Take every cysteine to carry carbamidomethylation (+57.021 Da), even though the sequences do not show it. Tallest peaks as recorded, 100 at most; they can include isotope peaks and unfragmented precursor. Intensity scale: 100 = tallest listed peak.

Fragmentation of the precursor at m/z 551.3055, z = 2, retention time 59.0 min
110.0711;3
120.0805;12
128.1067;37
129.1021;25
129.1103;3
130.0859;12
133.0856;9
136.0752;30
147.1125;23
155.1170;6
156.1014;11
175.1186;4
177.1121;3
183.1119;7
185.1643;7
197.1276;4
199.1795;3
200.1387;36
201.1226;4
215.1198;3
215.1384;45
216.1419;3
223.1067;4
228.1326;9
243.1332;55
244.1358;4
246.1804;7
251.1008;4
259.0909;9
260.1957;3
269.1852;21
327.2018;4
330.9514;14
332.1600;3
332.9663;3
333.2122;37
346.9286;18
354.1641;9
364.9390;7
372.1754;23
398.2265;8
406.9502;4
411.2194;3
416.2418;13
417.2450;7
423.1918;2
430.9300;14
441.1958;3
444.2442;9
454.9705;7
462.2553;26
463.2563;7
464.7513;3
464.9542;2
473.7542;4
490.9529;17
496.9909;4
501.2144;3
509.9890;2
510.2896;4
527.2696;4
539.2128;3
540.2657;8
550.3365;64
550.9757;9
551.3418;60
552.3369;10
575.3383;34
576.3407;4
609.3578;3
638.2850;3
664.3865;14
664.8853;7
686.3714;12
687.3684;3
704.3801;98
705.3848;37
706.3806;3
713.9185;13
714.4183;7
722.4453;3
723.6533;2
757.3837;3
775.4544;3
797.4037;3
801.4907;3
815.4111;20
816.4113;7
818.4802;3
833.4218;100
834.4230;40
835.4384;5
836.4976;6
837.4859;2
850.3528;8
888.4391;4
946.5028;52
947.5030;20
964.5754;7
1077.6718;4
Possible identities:
1. [Acetyl]-ILEEIESVK: confident, 99%
Chemical formula: C49H84N10O18
Precursor mass error: -0.1 ppm
Order not fixed by the main ion series: none
Explained peaks: y7 833.4218, y6 704.3801, internal LE 243.1332, y8 946.5028, internal LE-CO 215.1384, y7 M+1 834.4230, a1 128.1067, y6 M+1 705.3848, y3 333.2122, y5 575.3383, y4 462.2553, y1-H2O 129.1021, y1 147.1125, internal LEE 372.1754, b2 269.1852, y8 M+1 947.5030, y7-H2O 815.4111, y1-NH3 130.0859, y6-H2O 686.3714, b1 156.1014, y4-H2O 444.2442, internal LEE-H2O 354.1641, internal EE 259.0909, b3 398.2265, y4 M+1 463.2563, y7-H2O M+1 816.4113, y2 246.1804, y5 M+1 576.3407, internal LE M+1 244.1358, y8(2+) 473.7542, b4 527.2696, a1 M+1 129.1103, internal EEIE 501.2144, y6-H2O M+1 687.3684, internal LE-CO M+1 216.1419, y8-H2O(2+) 464.7513

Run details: In terms of species, the sample is from Homo sapiens. Enzyme: trypsin. Which fragmentation method? HCD.